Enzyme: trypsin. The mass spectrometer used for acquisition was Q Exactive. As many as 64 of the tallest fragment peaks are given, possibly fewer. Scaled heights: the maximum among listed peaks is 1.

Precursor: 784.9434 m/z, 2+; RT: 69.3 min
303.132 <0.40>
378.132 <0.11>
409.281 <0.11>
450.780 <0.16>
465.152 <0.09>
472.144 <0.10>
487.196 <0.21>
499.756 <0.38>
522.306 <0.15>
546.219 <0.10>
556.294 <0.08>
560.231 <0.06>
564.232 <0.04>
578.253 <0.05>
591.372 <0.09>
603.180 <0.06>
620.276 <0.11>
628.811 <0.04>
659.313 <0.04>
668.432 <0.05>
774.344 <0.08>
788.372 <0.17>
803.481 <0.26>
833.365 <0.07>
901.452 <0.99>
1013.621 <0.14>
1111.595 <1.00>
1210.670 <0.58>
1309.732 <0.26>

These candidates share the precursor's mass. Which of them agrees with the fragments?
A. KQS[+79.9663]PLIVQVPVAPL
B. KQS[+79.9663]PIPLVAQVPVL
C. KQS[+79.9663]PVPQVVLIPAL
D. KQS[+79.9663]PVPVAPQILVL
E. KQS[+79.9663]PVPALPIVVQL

E: KQS[+79.9663]PVPALPIVVQL. Match counts for b and y ions: 0 for A, 0 for B, 1 for C, 1 for D and 9 for E.

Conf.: very strong
Marked peaks: b_10 at 1111.595 | b_8 at 901.452 | b_11 at 1210.670 | b_9^2+ at 499.756 | b_12 at 1309.732 | b_8-98 at 803.481 | b_7 at 788.372 | b_5-98 at 522.306 | b_10-98 at 1013.621 | internal PIVV at 409.281 | b_5 at 620.276 | b_10^2+ at 556.294 | y_6 at 668.432